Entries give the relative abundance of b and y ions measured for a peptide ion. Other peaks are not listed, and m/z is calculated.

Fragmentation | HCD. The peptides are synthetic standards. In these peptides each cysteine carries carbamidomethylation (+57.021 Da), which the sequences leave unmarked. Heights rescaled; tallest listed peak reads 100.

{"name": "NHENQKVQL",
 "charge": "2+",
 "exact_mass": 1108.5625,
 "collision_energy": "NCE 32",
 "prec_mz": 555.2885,
 "mass": [858.468,850.417,751.348,729.425,623.253,615.382,498.267,495.195,489.741,487.324,425.712,381.152,376.178,359.229,312.130,260.160,252.109,132.102],
 "h": [18,21,28,12,63,5,36,20,29,12,21,34,5,5,2,33,100,10],
 "ann": ["y7","b7","b6","y6","b5","y5","y8(2+)","b4","b8(2+)","y4","b7(2+)","b3","b6(2+)","y3","b5(2+)","y2","b2","y1"]}

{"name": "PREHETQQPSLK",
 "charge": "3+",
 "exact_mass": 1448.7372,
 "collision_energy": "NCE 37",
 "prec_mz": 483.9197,
 "mass": [1006.470,930.489,878.411,801.446,750.353,700.399,649.305,595.781,572.340,552.265,534.278,520.263,503.739,444.282,439.709,383.204,375.680,347.229,325.156,260.635,260.197,254.161,222.644,147.113],
 "h": [15,3,26,14,15,9,30,2,5,3,2,100,59,97,48,17,32,22,61,49,29,21,4,59],
 "ann": ["b8","y8","b7","y7","b6","y6","b5","b10(2+)","y5","b9(2+)","y9(2+)","b4","b8(2+)","y4","b7(2+)","b3","b6(2+)","y3","b5(2+)","b4(2+)","y2","b2","y4(2+)","y1"]}

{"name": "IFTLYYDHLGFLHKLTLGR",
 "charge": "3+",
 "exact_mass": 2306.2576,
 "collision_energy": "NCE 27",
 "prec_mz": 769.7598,
 "mass": [1223.609,1141.684,1097.594,1024.060,973.536,916.994,874.962,835.462,824.510,753.931,696.417,687.451,627.888,571.346,559.356,446.272,412.759,362.207,261.160,175.119],
 "h": [4,12,25,100,44,98,5,45,6,19,21,10,5,5,9,9,4,18,20,5],
 "ann": ["b10","y10","y18(2+)","y17(2+)","y16(2+)","y15(2+)","b14(2+)","y14(2+)","y7","y13(2+)","y12(2+)","y6","y11(2+)","y10(2+)","y5","y4","y7(2+)","b3","b2","y1"]}

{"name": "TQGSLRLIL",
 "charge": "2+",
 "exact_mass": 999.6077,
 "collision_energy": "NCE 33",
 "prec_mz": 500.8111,
 "mass": [899.567,869.520,771.509,756.436,714.487,643.352,627.455,514.371,435.264,378.722,322.180,287.135,245.186,230.114,132.102],
 "h": [3,2,100,8,9,3,4,3,1,2,3,2,1,18,6],
 "ann": ["y8","b8","y7","b7","y6","b6","y5","y4","b8(2+)","b7(2+)","b6(2+)","b3","y2","b2","y1"]}

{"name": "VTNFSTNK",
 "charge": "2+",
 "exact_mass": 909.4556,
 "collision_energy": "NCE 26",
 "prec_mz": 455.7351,
 "mass": [811.394,710.347,596.304,449.235,406.201,362.203,315.166,261.156,225.121,201.123,147.113],
 "h": [67,100,46,28,8,22,3,7,10,30,25],
 "ann": ["y7","y6","y5","y4","y7(2+)","y3","b3","y2","y4(2+)","b2","y1"]}

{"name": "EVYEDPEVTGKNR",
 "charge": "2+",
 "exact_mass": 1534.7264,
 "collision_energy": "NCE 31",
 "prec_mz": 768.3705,
 "mass": [1307.623,1144.559,1015.517,961.415,900.490,803.437,674.394,654.315,575.326,508.262,474.278,450.749,289.162,229.118,175.119],
 "h": [12,14,25,5,100,6,12,24,22,9,9,36,5,22,7],
 "ann": ["y11","y10","y9","b8","y8","y7","y6","y11(2+)","y5","y9(2+)","y4","y8(2+)","y2","b2","y1"]}